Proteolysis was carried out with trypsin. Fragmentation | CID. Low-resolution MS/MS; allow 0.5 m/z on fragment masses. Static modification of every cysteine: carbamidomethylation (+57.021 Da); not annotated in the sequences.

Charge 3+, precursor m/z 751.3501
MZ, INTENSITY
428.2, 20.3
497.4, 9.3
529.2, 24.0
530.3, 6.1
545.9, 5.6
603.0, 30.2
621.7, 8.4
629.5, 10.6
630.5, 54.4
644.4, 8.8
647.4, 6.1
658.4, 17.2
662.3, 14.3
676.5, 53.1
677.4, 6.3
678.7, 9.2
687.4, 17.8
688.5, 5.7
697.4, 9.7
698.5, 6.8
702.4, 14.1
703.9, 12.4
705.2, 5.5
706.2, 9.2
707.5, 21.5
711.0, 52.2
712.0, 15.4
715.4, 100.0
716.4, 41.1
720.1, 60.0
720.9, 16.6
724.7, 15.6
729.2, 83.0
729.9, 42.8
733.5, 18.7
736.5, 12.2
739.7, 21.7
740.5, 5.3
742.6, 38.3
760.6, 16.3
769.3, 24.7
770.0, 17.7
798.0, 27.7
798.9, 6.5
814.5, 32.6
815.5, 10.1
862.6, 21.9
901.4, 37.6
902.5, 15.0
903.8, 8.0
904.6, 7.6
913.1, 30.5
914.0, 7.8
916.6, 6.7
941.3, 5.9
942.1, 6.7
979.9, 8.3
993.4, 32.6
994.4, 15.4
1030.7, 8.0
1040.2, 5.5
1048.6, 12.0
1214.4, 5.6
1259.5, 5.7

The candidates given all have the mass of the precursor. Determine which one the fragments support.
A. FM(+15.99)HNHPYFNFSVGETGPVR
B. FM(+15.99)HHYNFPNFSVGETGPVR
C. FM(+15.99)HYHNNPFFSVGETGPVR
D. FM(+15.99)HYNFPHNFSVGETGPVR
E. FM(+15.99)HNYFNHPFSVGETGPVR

FM(+15.99)HHYNFPNFSVGETGPVR (B).

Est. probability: 99%
Fragment matches: y4+ = 428.2 | b7++ = 497.4 | y5+ = 529.2 | y5+ M+1 = 530.3 | b8++ = 545.9 | b9++ = 603.0 | y12++ = 630.5 | y6+ = 658.4 | b10++ = 676.5 | y7-H2O+ = 697.4 | y18+++ = 702.4 | y13++ = 703.9 | b11-H2O++ = 711.0 | y7+ = 715.4 | y7+ M+1 = 716.4 | b11++ = 720.1 | b12++ = 769.3 | b13++ = 798.0 | y8+ = 814.5 | y8+ M+1 = 815.5 | b14++ = 862.6 | y9+ = 901.4 | y9+ M+1 = 902.5 | b15++ = 913.1 | b16++ = 941.3 | y17++ = 979.9 | b7+ = 993.4 | b7+ M+1 = 994.4 | y10+ = 1048.6 | y12+ = 1259.5